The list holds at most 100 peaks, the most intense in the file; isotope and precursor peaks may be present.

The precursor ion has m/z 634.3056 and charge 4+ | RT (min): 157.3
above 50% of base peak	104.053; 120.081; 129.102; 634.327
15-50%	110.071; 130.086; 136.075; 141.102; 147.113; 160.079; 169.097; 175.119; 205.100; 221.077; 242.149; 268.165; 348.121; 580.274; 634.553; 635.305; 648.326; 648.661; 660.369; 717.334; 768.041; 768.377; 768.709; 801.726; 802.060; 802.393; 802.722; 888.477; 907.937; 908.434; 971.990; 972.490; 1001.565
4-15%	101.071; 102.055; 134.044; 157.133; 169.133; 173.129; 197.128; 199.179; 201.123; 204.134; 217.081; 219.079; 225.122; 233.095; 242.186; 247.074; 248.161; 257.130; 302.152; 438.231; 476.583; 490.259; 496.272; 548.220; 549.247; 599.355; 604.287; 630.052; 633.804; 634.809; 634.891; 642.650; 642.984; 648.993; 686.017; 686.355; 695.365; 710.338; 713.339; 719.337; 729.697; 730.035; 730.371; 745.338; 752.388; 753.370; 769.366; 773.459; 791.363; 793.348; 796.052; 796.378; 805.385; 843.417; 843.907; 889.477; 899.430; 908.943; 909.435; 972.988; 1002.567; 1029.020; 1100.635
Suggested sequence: MTDMLKEEEERLQLAHSNMTK
Estimated probability: 99%
Alternative assignments: none
Chemical formula: C104H176N30O37S3
Calculated mass: 2533.1975 Da
Intensity explained: 47%
Protein match: Coiled-coil domain-containing protein 183 (CCDC183, Q5T5S1)
Protein positions: 378-398
Measured neutral mass: 2533.193 Da
Assignments:
129.102 y1-H2O
104.053 immonium M
802.060 y20^3 iso1
147.113 y1
110.071 immonium H
768.377 y19^3 iso1
801.726 y20^3
907.937 y15^2
802.393 y20^3 iso2
130.086 y1-NH3
205.100 a2
348.121 b3
768.041 y19^3
908.434 y15^2 iso1
648.326 y16^3
717.334 y6
802.722 y20^3 iso3
768.709 y19^3 iso2
648.661 y16^3 iso1
580.274 y5
971.990 y16^2
972.490 y16^2 iso1
686.355 y17^3 iso1
908.943 y15^2 iso2
248.161 y2
233.095 b2
899.430 y15-NH3^2
843.417 y14^2
730.371 y18^3 iso2
730.035 y18^3 iso1
686.017 y17^3
648.993 y16^3 iso2
972.988 y16^2 iso2
102.055 immonium E
101.071 immonium Q
729.697 y18^3
719.337 b18^3
476.583 y12^3
630.052 prec-NH3^4

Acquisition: The origin of the sample is Homo sapiens. The sample: material: ejaculated spermatozoa. Proteolytic enzyme: trypsin. Fragmentation was done with HCD.